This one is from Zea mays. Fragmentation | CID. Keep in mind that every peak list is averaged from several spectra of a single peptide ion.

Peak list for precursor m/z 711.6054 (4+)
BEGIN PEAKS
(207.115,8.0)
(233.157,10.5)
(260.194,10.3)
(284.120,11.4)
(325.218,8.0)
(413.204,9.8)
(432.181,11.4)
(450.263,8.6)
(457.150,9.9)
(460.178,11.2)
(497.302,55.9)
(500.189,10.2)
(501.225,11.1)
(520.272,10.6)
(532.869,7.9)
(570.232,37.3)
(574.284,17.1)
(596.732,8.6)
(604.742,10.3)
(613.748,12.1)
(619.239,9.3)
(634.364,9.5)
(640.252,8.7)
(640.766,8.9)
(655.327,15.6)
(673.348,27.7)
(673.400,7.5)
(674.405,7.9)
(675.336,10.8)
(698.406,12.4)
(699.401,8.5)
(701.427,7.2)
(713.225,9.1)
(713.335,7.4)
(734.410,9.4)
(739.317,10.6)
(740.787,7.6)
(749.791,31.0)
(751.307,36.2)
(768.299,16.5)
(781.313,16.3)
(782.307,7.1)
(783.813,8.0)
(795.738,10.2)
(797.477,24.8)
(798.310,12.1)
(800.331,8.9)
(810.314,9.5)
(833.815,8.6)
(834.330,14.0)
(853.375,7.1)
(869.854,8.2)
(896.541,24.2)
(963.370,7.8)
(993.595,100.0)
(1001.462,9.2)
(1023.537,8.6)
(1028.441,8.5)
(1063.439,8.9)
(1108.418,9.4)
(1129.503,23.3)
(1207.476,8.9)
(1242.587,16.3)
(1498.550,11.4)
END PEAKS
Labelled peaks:
260.194	y2 +LK
698.406	y6
797.477	y7 +V
896.541	y8 +V
993.595	y9 +P
497.302	y9^2
673.400	y13^2
460.178	b4
781.313	b7 +PSH
1108.418	b10 +PDD
1498.550	b13 +QFD
749.791	b13^2
798.310	b14^2 +P
833.815	b15^2 +A
740.787	b13-H2O^2
432.181	a4
284.120	int. DPA
450.263	int. PAALP
520.272	int. PVVSH
699.401	y6 M+1
782.307	b7 M+1
834.330	b15^2 M+1
Interpretation: TGDWPSHPDDQFDPAALPVVSHITLK [90%]
Mods: none
Theoretical neutral mass: 2842.3926 Da
Intensity explained: 45%
Cleavages seen: 11 of 25